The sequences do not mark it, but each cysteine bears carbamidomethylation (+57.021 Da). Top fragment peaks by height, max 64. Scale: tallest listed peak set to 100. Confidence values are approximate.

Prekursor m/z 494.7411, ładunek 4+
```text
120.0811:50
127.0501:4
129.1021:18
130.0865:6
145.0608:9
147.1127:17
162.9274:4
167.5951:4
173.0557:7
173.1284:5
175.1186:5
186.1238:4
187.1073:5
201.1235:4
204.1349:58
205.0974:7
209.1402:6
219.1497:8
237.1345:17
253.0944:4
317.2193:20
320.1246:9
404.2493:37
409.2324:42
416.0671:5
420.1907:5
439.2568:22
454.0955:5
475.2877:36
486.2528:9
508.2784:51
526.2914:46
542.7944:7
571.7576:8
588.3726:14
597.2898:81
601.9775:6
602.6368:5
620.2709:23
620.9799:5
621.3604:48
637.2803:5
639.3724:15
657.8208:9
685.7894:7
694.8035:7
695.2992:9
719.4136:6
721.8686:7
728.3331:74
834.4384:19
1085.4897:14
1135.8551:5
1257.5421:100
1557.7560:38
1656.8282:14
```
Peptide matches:
* DGFVDKDDLHDMLASLGK [0.99]
Calculated monoisotopic mass: 1974.9357 Da
Share of listed intensity explained: 53%
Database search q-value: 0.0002
From protein: Myosin regulatory light chain sqh (LOC118274584, A0A2H1W6X1)
Location: 48-65
Protein's organism: Spodoptera frugiperda
Order not shown by the fragments: none
What each peak is: y1 at 147.1127, y2 at 204.1349, y3 at 317.2193, y4 at 404.2493, y5 at 475.2877, y6 at 588.3726, y7 at 719.4136, y8 at 834.4384, y9^2 at 486.2528, y10^2 at 542.7944, y12^2 at 657.8208, y13^2 at 721.8686, y14 at 1557.7560, y15 at 1656.8282, y17^3 at 620.9799, b2 at 173.0557, b3 at 320.1246, b10^2 at 571.7576, b11 at 1257.5421, y1-H2O at 129.1021, y1-NH3 at 130.0865, y2-H2O at 186.1238, y2-NH3 at 187.1073, b11-H2O^2 at 620.2709, b12-H2O^2 at 685.7894, a2 at 145.0608, internal-SL-CO at 173.1284, internal-SL at 201.1235, internal-GF at 205.0974, internal-HD at 253.0944, Imm-F at 120.0811

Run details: Species listed for the study: Spodoptera frugiperda and Trichoplusia ni. Experimental condition: strain: High Five; material: cells; extract: tryptic peptides, high pH reversed-phase prefractionated; method: MaxQuant Andromeda peak list, HCD FTMS. The enzyme used for digestion was trypsin. The peak lists were processed by MaxQuant, which moves fragments of known charge to their 1+ m/z.